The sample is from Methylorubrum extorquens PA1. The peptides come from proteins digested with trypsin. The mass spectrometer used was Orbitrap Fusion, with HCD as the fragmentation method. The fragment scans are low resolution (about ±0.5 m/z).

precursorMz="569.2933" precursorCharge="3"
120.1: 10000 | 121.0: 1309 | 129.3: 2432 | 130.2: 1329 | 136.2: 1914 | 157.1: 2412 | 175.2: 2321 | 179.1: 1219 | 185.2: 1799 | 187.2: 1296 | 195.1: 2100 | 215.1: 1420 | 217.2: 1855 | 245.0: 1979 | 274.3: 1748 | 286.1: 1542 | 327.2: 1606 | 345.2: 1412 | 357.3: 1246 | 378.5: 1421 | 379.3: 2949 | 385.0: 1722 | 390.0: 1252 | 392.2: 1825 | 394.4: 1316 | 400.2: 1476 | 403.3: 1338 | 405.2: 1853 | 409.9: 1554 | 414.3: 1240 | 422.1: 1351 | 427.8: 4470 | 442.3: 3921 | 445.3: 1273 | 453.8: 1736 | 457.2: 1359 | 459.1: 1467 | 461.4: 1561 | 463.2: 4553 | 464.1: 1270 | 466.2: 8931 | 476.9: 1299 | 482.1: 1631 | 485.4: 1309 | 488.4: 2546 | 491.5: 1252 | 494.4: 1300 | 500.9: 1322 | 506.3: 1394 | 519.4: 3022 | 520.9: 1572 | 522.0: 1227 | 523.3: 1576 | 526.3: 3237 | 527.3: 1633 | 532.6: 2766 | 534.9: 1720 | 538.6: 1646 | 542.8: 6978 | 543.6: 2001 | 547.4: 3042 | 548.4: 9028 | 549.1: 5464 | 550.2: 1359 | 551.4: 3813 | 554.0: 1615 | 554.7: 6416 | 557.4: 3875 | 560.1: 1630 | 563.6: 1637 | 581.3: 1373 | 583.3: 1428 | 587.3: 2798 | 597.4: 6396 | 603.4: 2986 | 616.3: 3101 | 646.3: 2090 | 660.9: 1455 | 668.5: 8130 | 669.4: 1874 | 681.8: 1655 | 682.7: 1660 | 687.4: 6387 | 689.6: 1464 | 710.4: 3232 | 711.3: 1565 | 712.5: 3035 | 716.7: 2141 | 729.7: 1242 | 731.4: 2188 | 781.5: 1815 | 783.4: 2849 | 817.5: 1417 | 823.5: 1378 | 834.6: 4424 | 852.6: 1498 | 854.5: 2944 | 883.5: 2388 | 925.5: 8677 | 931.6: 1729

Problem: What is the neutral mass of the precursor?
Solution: The calculation (m/z − 1.00728) × 3 returns 1704.858 Da.

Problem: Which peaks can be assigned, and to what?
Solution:
y1 175.2
y3 379.3
y4 526.3
y5 597.4
y6 668.5
y7 781.5
y8 852.6
b6 712.5
b7 783.4
b8 854.5
b8²⁺ 427.8
b9 925.5
b9²⁺ 463.2
Imm-F 120.1
y6 isotope 669.4

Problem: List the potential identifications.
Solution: ERPEEAAAAIAAFFGR (high, 99%)

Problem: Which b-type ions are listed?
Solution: b6, b7, b8 and b9.

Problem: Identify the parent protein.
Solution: Putative alpha/beta hydrolase, putative epoxide hydrolase (TK0001_4560, A0A2N9AV04), residues 136 to 151.

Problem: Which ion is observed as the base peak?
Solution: The ion Imm-F accounts for m/z 120.1: the immonium ion of phenylalanine.

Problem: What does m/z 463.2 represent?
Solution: The peak at m/z 463.2 belongs to b9²⁺, i.e. the first 9 residues (ERPEEAAAA), charge 2+.